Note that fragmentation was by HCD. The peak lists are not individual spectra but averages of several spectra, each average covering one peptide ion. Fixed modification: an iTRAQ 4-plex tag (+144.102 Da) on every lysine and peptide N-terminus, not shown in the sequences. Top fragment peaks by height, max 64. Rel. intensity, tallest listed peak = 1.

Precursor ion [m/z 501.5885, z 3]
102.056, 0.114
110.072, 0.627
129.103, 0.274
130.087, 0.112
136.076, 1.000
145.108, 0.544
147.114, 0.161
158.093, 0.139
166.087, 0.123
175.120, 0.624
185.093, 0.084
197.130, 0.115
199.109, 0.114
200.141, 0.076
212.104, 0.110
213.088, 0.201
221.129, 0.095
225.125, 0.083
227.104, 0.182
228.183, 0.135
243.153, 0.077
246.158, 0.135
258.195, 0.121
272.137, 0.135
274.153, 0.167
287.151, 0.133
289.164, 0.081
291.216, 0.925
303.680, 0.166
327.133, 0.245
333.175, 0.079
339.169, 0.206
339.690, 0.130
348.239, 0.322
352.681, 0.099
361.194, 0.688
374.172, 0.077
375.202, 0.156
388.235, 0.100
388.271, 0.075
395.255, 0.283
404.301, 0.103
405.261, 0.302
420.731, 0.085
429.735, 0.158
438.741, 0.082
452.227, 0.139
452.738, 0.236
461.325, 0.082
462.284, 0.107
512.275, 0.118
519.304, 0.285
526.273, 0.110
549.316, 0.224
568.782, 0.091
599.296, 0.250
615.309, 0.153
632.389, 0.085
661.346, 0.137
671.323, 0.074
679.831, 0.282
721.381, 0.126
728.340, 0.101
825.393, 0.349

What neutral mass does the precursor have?
1501.744 Da, obtained as 3 × (m/z − 1.00728).

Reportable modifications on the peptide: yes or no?
No, none.

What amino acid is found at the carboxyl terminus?
Arginine, R.

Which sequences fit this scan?
ETFRPEFYNR, 0.99

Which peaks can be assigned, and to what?
y(1) = 175.120; y(2) = 289.164; y(3) = 452.227; y(4) = 599.296; y(5) = 728.340; y(6) = 825.393; y(9)(2+) = 615.309; b(1) = 274.153; b(2) = 375.202; b(4)(2+) = 339.690; b(6)(2+) = 452.738; b(7)(2+) = 526.273; y(1)-NH3 = 158.093; y(2)-NH3 = 272.137; b(4)-NH3 = 661.346; a(1) = 246.158; internal PEF = 374.172; immonium E = 102.056; immonium Y = 136.076; intact tag = 145.108